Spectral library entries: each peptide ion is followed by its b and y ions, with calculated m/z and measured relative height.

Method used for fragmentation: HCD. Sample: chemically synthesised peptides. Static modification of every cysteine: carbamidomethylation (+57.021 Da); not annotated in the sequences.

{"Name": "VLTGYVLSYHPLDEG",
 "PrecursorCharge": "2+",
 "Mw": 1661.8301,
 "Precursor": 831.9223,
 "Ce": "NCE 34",
 "data": {"205.08": [21, "y2"], "213.16": [894, "b2"], "314.21": [141, "b3"], "320.11": [68, "y3"], "371.23": [74, "b4"], "433.19": [35, "y4"], "530.25": [999, "y5"], "534.29": [226, "b5"], "633.36": [52, "b6"], "667.30": [362, "y6"], "830.37": [154, "y7"], "917.40": [383, "y8"], "1030.48": [535, "y9"], "1129.55": [302, "y10"], "1292.62": [84, "y11"], "1349.64": [173, "y12"], "1450.68": [246, "y13"]}}

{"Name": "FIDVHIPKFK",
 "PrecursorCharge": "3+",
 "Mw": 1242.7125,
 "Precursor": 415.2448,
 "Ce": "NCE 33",
 "data": {"147.11": [182, "y1"], "260.17": [38, "y4 2+"], "261.16": [58, "b2"], "294.18": [395, "y2"], "306.66": [37, "b5 2+"], "316.71": [5, "y5 2+"], "376.19": [117, "b3"], "385.24": [371, "y6 2+"], "422.28": [94, "y3"], "434.77": [125, "y7 2+"], "475.26": [32, "b4"], "475.78": [14, "b8 2+"], "492.29": [199, "y8 2+"], "519.33": [999, "y4"], "548.83": [105, "y9 2+"], "612.31": [75, "b5"], "632.41": [261, "y5"], "769.47": [90, "y6"], "868.54": [16, "y7"], "950.55": [5, "b8"], "983.57": [23, "y8"]}}

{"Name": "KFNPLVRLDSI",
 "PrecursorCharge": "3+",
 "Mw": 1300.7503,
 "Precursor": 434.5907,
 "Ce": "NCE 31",
 "data": {"132.10": [337, "y1"], "219.13": [105, "y2"], "276.17": [69, "b2"], "390.21": [571, "b3"], "428.26": [77, "b7 2+"], "456.78": [51, "y8 2+"], "487.27": [464, "b4"], "542.32": [590, "b9 2+"], "585.84": [405, "b10 2+"], "600.35": [73, "b5"], "603.35": [294, "y5"], "702.41": [999, "y6"], "815.50": [40, "y7"]}}

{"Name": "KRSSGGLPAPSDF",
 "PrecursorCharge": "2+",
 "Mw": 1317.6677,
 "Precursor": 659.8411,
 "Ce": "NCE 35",
 "data": {"166.09": [181, "y1"], "281.11": [192, "y2"], "285.20": [27, "b2"], "343.70": [51, "b7 2+"], "368.15": [122, "y3"], "372.24": [6, "b3"], "392.23": [109, "b8 2+"], "427.75": [119, "b9 2+"], "459.27": [8, "b4"], "465.20": [923, "y4"], "476.27": [26, "b10 2+"], "516.29": [16, "b5"], "519.79": [19, "b11 2+"], "536.24": [68, "y5"], "573.31": [117, "b6"], "577.30": [56, "b12 2+"], "633.29": [114, "y6"], "686.39": [578, "b7"], "783.45": [124, "b8"], "854.48": [999, "b9"], "1038.57": [16, "b11"], "1153.60": [45, "b12"], "1190.58": [12, "y12"]}}

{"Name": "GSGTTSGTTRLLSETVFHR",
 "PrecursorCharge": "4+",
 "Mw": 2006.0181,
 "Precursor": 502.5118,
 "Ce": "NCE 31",
 "data": {"145.06": [309, "b2"], "156.59": [14, "y2 2+"], "175.12": [251, "y1"], "230.13": [145, "y3 2+"], "279.66": [63, "y4 2+"], "303.13": [63, "b4"], "312.18": [218, "y2"], "330.18": [128, "y5 2+"], "438.22": [70, "y7 2+"], "459.25": [999, "y3"], "506.28": [66, "y13 3+"], "535.29": [138, "y14 3+"], "558.31": [339, "y4"], "568.97": [97, "y15 3+"], "610.32": [57, "b13 2+"], "659.36": [246, "y5"], "679.88": [166, "y11 2+"], "758.92": [726, "y13 2+"], "788.40": [74, "y6"], "802.43": [884, "y14 2+"], "852.96": [369, "y15 2+"], "875.44": [212, "y7"], "988.52": [56, "y8"]}}

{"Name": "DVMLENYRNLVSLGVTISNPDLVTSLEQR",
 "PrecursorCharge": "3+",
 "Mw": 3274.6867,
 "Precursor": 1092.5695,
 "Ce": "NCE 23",
 "data": {"175.12": [124, "y1"], "303.18": [93, "y2"], "346.14": [44, "b3"], "432.22": [120, "y3"], "579.31": [84, "y10 2+"], "624.81": [162, "b10 2+"], "632.34": [118, "y5"], "674.34": [101, "b11 2+"], "717.86": [96, "b12 2+"], "733.38": [281, "y6"], "786.92": [101, "y14 2+"], "802.91": [432, "b14 2+"], "832.45": [177, "y7"], "902.97": [185, "b16 2+"], "945.54": [59, "y8"], "1003.02": [89, "b18 2+"], "1060.56": [80, "y9"], "1157.62": [999, "y10"], "1222.63": [79, "b22 2+"], "1248.60": [133, "b10"], "1271.66": [404, "y11"], "1344.72": [63, "y24 2+"], "1347.67": [480, "b11"], "1358.69": [599, "y12"], "1409.24": [180, "y25 2+"], "1434.70": [139, "b12"], "1471.78": [136, "y13"], "1547.79": [158, "b13"], "1572.82": [173, "y14"], "1604.81": [80, "b14"], "1703.88": [85, "b15"], "1728.91": [64, "y16"], "1804.93": [65, "b16"]}}

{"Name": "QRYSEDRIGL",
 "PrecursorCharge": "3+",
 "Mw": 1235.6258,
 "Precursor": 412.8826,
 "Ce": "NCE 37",
 "data": {"132.10": [367, "y1"], "189.12": [215, "y2"], "268.13": [999, "b4 2+"], "285.17": [242, "b2"], "302.21": [46, "y3"], "448.23": [93, "b3"], "458.31": [375, "y4"], "468.22": [200, "b7 2+"], "524.76": [19, "b8 2+"], "535.26": [104, "b4"], "553.27": [70, "b9 2+"], "554.79": [68, "y9 2+"], "573.34": [655, "y5"], "664.30": [69, "b5"], "702.38": [223, "y6"], "779.33": [317, "b6"], "789.41": [182, "y7"], "952.47": [84, "y8"]}}

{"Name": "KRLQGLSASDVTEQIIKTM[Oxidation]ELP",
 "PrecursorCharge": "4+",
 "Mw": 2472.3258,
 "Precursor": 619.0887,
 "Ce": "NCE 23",
 "data": {"116.07": [582, "y1"], "229.15": [38, "y2"], "462.58": [25, "b13 3+"], "505.27": [57, "b14 3+"], "528.79": [79, "b10 2+"], "542.97": [54, "b15 3+"], "578.33": [161, "b11 2+"], "628.85": [150, "b12 2+"], "657.04": [26, "b18 3+"], "693.37": [154, "b13 2+"], "706.05": [68, "b19 3+"], "734.38": [37, "y6"], "749.07": [999, "b20 3+"], "757.40": [281, "b14 2+"], "782.42": [29, "y21 3+"], "786.76": [487, "b21 3+"], "813.94": [236, "b15 2+"], "847.46": [53, "y7"], "870.49": [179, "b16 2+"], "1123.10": [109, "b20 2+"]}}

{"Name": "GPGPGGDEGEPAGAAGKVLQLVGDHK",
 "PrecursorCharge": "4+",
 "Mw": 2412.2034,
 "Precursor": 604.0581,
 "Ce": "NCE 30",
 "data": {"147.11": [315, "y1"], "155.08": [228, "b2"], "200.10": [79, "y3 2+"], "212.10": [110, "b3"], "278.15": [47, "y5 2+"], "284.17": [506, "y2"], "309.16": [66, "b4"], "366.18": [78, "b5"], "399.20": [48, "y3"], "423.20": [63, "b6"], "456.22": [225, "y4"], "520.97": [999, "y16 3+"], "538.23": [129, "b7"], "555.29": [322, "y5"], "632.87": [326, "y12 2+"], "664.34": [120, "y20 3+"], "667.27": [118, "b8"], "668.37": [389, "y6"], "668.39": [389, "y13 2+"], "696.90": [912, "y14 2+"], "724.29": [211, "b9"], "732.42": [546, "y15 2+"], "780.95": [456, "y16 2+"], "796.43": [131, "y7"], "853.33": [830, "b10"], "909.52": [176, "y8"], "1008.58": [129, "y9"]}}

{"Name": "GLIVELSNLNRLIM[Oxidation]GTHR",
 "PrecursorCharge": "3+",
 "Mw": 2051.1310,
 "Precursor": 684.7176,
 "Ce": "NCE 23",
 "data": {"175.12": [27, "y1"], "284.20": [398, "b3"], "309.14": [9, "y5 2+"], "312.18": [5, "y2"], "365.69": [18, "y6 2+"], "383.27": [158, "b4"], "470.25": [41, "y4"], "500.28": [34, "y8 2+"], "512.31": [134, "b5"], "557.30": [114, "y9 2+"], "605.35": [158, "b11 2+"], "613.84": [70, "y10 2+"], "617.28": [130, "y5"], "625.39": [90, "b6"], "661.89": [59, "b12 2+"], "670.86": [187, "y11 2+"], "712.42": [34, "b7"], "714.38": [510, "y12 2+"], "718.44": [29, "b13 2+"], "730.37": [52, "y6"], "770.92": [405, "y13 2+"], "791.95": [21, "b14 2+"], "835.44": [909, "y14 2+"], "843.45": [18, "y7"], "884.98": [999, "y15 2+"], "939.55": [30, "b9"], "941.52": [175, "y16 2+"], "1209.69": [7, "b11"], "1322.78": [21, "b12"]}}

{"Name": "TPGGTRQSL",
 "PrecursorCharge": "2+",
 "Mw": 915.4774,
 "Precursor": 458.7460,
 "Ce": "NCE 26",
 "data": {"132.10": [11, "y1"], "199.11": [82, "b2"], "219.13": [14, "y2"], "256.13": [14, "b3"], "302.67": [1, "y5 2+"], "313.15": [6, "b4"], "331.19": [1, "y6 2+"], "347.19": [2, "y3"], "349.68": [10, "b7 2+"], "359.70": [11, "y7 2+"], "393.20": [40, "b8 2+"], "408.22": [999, "y8 2+"], "414.20": [2, "b5"], "503.29": [8, "y4"], "570.30": [5, "b6"], "604.34": [16, "y5"], "661.36": [46, "y6"], "698.36": [7, "b7"], "718.38": [278, "y7"], "785.39": [8, "b8"], "815.44": [48, "y8"]}}

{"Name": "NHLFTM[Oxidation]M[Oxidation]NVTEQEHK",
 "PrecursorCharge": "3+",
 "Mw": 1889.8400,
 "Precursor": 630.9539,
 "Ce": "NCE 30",
 "data": {"147.11": [219, "y1"], "252.11": [440, "b2"], "284.17": [205, "y2"], "365.19": [290, "b3"], "380.68": [33, "b6 2+"], "386.19": [96, "y6 2+"], "413.21": [34, "y3"], "511.22": [40, "b8 2+"], "512.26": [35, "b4"], "541.27": [105, "y4"], "560.75": [51, "b9 2+"], "566.26": [48, "y9 2+"], "613.31": [211, "b5"], "670.32": [211, "y5"], "760.34": [209, "b6"], "763.83": [47, "y12 2+"], "771.36": [999, "y6"], "870.43": [245, "y7"], "907.38": [44, "b7"], "984.47": [99, "y8"], "1021.42": [40, "b8"]}}